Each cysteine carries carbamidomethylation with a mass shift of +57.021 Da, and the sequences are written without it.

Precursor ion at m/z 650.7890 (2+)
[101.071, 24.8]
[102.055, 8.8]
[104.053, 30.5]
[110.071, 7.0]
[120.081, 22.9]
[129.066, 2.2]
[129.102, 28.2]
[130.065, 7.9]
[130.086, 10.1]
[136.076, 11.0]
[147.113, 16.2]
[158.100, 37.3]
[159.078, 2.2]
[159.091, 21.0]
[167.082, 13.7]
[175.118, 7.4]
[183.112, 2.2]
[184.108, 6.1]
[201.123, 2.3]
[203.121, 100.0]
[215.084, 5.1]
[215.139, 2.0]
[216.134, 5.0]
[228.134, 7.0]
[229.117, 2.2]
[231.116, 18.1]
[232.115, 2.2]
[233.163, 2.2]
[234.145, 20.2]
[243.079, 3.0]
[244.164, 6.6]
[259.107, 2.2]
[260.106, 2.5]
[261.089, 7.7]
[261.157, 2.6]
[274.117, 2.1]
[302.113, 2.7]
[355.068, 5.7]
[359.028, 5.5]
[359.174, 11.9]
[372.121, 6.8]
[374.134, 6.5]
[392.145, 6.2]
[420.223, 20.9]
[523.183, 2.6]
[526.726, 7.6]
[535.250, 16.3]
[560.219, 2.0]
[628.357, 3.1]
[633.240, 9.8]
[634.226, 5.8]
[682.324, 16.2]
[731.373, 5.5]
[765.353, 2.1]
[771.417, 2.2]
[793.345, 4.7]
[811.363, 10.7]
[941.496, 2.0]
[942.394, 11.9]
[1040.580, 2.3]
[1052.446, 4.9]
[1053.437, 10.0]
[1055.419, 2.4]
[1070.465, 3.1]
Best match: MVQMEFDWSK
Posterior probability: 0.99
Modifications: none
Calculated mass: 1299.5628 Da
Cleavages seen: 8 of 9
Protein match: C1q domain-containing protein (DPMN_045756, A0A9D4D6K5)
Position in protein: 24-33
Observed mass: 1299.563 Da
Residues whose order the peaks leave open: M1-V2
Peak annotations:
[101.071, 24.8] (Q immonium)
[102.055, 8.8] (E immonium)
[104.053, 30.5] (M immonium)
[110.071, 7.0] (unassigned)
[120.081, 22.9] (F immonium)
[129.066, 2.2] (unassigned)
[129.102, 28.2] (y1-H2O+)
[130.065, 7.9] (unassigned)
[130.086, 10.1] (y1-NH3+)
[136.076, 11.0] (unassigned)
[147.113, 16.2] (y1+)
[158.100, 37.3] (unassigned)
[159.078, 2.2] (unassigned)
[159.091, 21.0] (W immonium)
[167.082, 13.7] (unassigned)
[175.118, 7.4] (unassigned)
[183.112, 2.2] (unassigned)
[184.108, 6.1] (unassigned)
[201.123, 2.3] (unassigned)
[203.121, 100.0] (a2+)
[215.084, 5.1] (unassigned)
[215.139, 2.0] (unassigned)
[216.134, 5.0] (y2-H2O+)
[228.134, 7.0] (VQ internal)
[229.117, 2.2] (unassigned)
[231.116, 18.1] (b2+)
[232.115, 2.2] (unassigned)
[233.163, 2.2] (unassigned)
[234.145, 20.2] (y2+)
[243.079, 3.0] (ME-H2O internal)
[244.164, 6.6] (unassigned)
[259.107, 2.2] (unassigned)
[260.106, 2.5] (QM internal)
[261.089, 7.7] (ME internal)
[261.157, 2.6] (unassigned)
[274.117, 2.1] (WS internal)
[302.113, 2.7] (DW internal)
[355.068, 5.7] (unassigned)
[359.028, 5.5] (unassigned)
[359.174, 11.9] (b3+)
[372.121, 6.8] (unassigned)
[374.134, 6.5] (EFD-H2O internal)
[392.145, 6.2] (EFD internal)
[420.223, 20.9] (y3+)
[523.183, 2.6] (MEFD internal)
[526.726, 7.6] (y8-H2O++)
[535.250, 16.3] (y4+)
[560.219, 2.0] (unassigned)
[628.357, 3.1] (unassigned)
[633.240, 9.8] (unassigned)
[634.226, 5.8] (unassigned)
[682.324, 16.2] (y5+)
[731.373, 5.5] (unassigned)
[765.353, 2.1] (unassigned)
[771.417, 2.2] (unassigned)
[793.345, 4.7] (y6-H2O+)
[811.363, 10.7] (y6+)
[941.496, 2.0] (unassigned)
[942.394, 11.9] (y7+)
[1040.580, 2.3] (unassigned)
[1052.446, 4.9] (y8-H2O+)
[1053.437, 10.0] (y8-NH3+)
[1055.419, 2.4] (unassigned)
[1070.465, 3.1] (y8+)

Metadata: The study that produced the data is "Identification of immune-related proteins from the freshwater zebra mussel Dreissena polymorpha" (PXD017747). Source species: Dreissena polymorpha. The protein sample was treated with trypsin for digestion. Spectrometer: Q Exactive HF.